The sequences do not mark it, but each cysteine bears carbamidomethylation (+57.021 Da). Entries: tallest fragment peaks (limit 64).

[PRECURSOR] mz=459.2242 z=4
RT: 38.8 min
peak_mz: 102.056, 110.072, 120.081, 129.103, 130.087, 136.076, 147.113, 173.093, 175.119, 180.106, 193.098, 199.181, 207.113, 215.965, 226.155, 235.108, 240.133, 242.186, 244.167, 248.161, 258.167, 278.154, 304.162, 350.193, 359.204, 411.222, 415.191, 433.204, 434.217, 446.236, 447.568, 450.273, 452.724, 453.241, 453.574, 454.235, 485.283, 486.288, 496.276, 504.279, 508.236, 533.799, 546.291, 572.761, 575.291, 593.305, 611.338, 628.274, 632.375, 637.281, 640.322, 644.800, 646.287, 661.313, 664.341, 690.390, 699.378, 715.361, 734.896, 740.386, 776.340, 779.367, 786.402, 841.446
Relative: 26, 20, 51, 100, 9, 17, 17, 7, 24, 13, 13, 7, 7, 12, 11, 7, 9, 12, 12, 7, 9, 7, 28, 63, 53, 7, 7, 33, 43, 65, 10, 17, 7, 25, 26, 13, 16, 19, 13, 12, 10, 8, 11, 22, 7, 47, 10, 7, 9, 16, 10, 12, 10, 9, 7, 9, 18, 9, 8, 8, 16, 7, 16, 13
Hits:
#1 LKETAEEEKDDLEER, very strong
Modified residues: none
Intensity explained: 21%
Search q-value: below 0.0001
Source protein: Golgb1 protein (Golgb1, B2RWW2)
Residues: 1899-1913
Neutral mass: 1832.868 Da
Order not fixed by the main ion series: L1-K2, E3-A5
Ion assignments: 102.056 imm(E) | 175.119 y1 | 242.186 b2 | 304.162 y2 | 415.191 y3-H2O | 433.204 y3 | 452.724 y7++ | 508.236 y8-H2O++ | 546.291 y4 | 572.761 y9-H2O++ | 637.281 y10-H2O++ | 644.800 b11++ | 646.287 y10++ | 661.313 y5 | 776.340 y6

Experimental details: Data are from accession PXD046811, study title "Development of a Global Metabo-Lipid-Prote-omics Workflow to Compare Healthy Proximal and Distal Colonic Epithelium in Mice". The analysed material came from Mus musculus. Sample conditions: genotype: wild type; health: healthy. Digestion enzyme: trypsin. The fragmentation method was HCD, and the measurements were made on Q Exactive HF-X.